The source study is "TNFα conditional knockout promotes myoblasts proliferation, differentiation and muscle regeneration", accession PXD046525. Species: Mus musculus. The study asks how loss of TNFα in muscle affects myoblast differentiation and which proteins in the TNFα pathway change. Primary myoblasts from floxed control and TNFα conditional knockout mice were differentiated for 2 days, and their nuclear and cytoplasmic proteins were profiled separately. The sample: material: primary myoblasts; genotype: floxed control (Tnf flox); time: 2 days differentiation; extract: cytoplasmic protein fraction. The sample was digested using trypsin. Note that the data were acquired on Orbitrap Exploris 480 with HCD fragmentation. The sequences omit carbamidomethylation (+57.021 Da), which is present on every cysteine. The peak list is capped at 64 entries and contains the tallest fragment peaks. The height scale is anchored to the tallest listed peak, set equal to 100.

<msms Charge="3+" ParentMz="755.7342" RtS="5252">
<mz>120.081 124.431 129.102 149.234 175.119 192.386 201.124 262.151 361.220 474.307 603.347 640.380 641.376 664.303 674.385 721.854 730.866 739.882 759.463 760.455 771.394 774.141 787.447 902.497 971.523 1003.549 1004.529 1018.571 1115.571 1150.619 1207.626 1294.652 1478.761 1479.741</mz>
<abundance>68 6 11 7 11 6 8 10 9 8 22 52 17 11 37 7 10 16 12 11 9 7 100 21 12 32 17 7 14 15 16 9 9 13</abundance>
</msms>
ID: RADILAFPSSGFTDLAEIVSR
Match probability: 99%
Also possible: n/a
Modifications: none
Bond coverage: 13 of 20
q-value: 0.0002
From protein: Patatin-like phospholipase domain-containing protein 6 (Pnpla6, Q3TRM4)
Position in protein: 1260-1280
Protein's organism: Mus musculus
Residues the ladder does not order: R1-A6, P8-S9, D14-L15
Annotation: 120.081 -> imm F | 175.119 -> y1 | 262.151 -> y2 | 361.220 -> y3 | 474.307 -> y4 | 603.347 -> y5 | 640.380 -> b6 | 674.385 -> y6 | 730.866 -> b14-H2O++ | 739.882 -> y14++ | 787.447 -> b7 | 902.497 -> y8 | 971.523 -> b9 | 1003.549 -> y9 | 1115.571 -> b11 | 1150.619 -> y10 | 1207.626 -> y11 | 1294.652 -> y12 | 1478.761 -> y14